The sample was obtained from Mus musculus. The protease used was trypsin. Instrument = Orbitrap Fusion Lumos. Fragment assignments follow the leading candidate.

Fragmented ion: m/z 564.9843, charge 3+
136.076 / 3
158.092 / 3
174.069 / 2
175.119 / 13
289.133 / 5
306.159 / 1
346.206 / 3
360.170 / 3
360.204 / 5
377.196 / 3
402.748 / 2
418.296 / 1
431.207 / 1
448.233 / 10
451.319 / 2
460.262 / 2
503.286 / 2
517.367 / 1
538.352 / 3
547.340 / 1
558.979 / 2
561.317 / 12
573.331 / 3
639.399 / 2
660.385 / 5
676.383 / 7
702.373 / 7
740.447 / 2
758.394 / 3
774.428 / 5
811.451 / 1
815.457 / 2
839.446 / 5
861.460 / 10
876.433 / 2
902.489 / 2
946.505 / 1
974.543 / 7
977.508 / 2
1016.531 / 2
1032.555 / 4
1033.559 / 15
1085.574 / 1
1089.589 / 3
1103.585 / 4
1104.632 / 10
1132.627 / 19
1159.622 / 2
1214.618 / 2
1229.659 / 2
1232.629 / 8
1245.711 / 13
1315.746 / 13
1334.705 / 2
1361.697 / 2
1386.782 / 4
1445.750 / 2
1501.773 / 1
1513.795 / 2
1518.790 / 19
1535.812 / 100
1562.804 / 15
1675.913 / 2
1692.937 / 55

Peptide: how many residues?
12 amino acid residues.

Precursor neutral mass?
1691.931 Da [(m/z − 1.00728) × 3].

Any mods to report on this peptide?
Affirmative: a TMTpro tag on the N-terminus.

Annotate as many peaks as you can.
y1: 175.119
y2: 306.159
y3: 377.196
y4: 448.233
y5: 561.317
y6: 660.385
y7: 774.428
y8: 861.460
y9: 974.543
y10: 1103.585
y11: 1232.629
b3++: 360.204
b5++: 460.262
b6: 1033.559
b7: 1132.627
b8: 1245.711
y1-NH3: 158.092
y2-NH3: 289.133
y3-NH3: 360.170
y4-NH3: 431.207
y10-H2O: 1085.574
y11-H2O: 1214.618
b2-NH3: 573.331
b3-NH3: 702.373
b4-NH3: 815.457
b5-NH3: 902.489
b6-NH3: 1016.531
a7: 1104.632
precursor-H2O+++: 558.979
precursor: 1692.937

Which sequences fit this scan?
[+304.2071]-REELSNVLAAMR (prob. 99%)
Further peaks fit a co-eluting peptide: [+304.2071]-LEEYITTSK[+304.2071] (3+, m/z 564.66): y1 451.319, y2 538.352, b2 547.340, y3 639.399, b3 676.383, y4 740.447, b4 839.446